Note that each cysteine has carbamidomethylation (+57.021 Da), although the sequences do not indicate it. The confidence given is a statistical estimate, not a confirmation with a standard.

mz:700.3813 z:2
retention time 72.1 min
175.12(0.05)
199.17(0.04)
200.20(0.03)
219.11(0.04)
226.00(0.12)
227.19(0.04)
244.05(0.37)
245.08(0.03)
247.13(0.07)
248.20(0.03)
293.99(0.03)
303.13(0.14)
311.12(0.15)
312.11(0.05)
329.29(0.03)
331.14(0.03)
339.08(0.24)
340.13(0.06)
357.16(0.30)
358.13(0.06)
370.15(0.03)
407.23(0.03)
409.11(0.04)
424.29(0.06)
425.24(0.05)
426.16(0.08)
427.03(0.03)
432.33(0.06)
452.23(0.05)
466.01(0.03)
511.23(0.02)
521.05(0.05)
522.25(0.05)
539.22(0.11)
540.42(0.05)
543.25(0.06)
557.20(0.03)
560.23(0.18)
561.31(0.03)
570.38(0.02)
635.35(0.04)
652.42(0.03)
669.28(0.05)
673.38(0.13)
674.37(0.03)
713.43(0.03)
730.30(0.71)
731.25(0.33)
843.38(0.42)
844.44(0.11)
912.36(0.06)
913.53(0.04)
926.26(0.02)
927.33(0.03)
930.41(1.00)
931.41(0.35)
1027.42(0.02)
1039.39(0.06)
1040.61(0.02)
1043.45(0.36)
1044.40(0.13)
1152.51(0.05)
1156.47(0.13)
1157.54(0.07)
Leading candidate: ENLLSLGIQEQR (prob. 99%)
Mods: none | Elemental formula: C59H102N18O21 | Theoretical neutral mass: 1398.7467 Da | Precursor error: +1.0 ppm | Protein: Uncharacterized protein (HMPREF0389_01345, D6GTA7) | Residues: 33-44 | Precursor neutral mass: 1398.748 Da | Order taken from the database: E1-N2
Matched peaks:
- y1+, 175.12
- y2+, 303.13
- y3+, 432.33
- y4+, 560.23
- y5+, 673.38
- y6+, 730.30
- y7+, 843.38
- y8+, 930.41
- y9+, 1043.45
- y9++, 522.25
- y10+, 1156.47
- b2+, 244.05
- b3+, 357.16
- b5+, 557.20
- y4-NH3+, 543.25
- y8-H2O+, 912.36
- b2-H2O+, 226.00
- b3-H2O+, 339.08
- b4-H2O+, 452.23
- b5-H2O+, 539.22
- b6-H2O+, 652.42
- b3+ iso1, 358.13
- y4+ iso1, 561.31
- y5+ iso1, 674.37
- y6+ iso1, 731.25
- y7+ iso1, 844.44
- y8-H2O+ iso1, 913.53
- y8+ iso1, 931.41
- y9+ iso1, 1044.40
- y10+ iso1, 1157.54

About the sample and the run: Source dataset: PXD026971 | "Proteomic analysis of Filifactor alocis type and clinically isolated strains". Source species: Filifactor alocis. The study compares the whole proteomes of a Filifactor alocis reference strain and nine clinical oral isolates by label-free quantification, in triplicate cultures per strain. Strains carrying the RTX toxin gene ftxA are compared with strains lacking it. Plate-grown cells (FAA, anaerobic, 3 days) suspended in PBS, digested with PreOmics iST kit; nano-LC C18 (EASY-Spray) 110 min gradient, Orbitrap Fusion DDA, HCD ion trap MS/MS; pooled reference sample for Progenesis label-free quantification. Conditions of this sample: material: cells; medium: fastidious anaerobe agar; time: 3 days; extract: tryptic digest (PreOmics iST). Proteolysis: trypsin. The measurements used Orbitrap Fusion as the mass spectrometer and HCD for fragmentation. Fragment m/z values are accurate only to about 0.5.